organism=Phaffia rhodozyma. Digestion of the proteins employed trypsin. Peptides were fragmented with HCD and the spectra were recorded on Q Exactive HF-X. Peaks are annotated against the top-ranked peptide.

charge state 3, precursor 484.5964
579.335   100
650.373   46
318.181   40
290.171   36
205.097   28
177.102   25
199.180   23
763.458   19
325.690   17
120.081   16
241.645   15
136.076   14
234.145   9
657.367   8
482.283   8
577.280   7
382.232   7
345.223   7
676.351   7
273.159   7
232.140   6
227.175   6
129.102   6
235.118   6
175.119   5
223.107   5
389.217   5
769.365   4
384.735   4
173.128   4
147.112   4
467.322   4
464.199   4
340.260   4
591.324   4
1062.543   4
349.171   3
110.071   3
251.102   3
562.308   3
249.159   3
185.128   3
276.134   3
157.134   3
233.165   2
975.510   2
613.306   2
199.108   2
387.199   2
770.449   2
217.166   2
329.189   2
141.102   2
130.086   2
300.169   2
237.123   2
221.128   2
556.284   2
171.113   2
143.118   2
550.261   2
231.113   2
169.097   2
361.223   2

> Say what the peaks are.
147.112 → y1
234.145 → y2
349.171 → y3
464.199 → y4
577.280 → y5
676.351 → y6
975.510 → y8
1062.543 → y9
613.306 → y10^2+
227.175 → b2
129.102 → y1-H2O
130.086 → y1-NH3
199.180 → a2
136.076 → Imm-Y

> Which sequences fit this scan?
LIYSGK[GG]VLDDSK (99%)

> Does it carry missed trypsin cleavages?
Missed cleavages: none.

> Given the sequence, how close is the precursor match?
m/z calculated: 484.5962. Resulting error: +0.4 ppm.

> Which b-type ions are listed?
b2.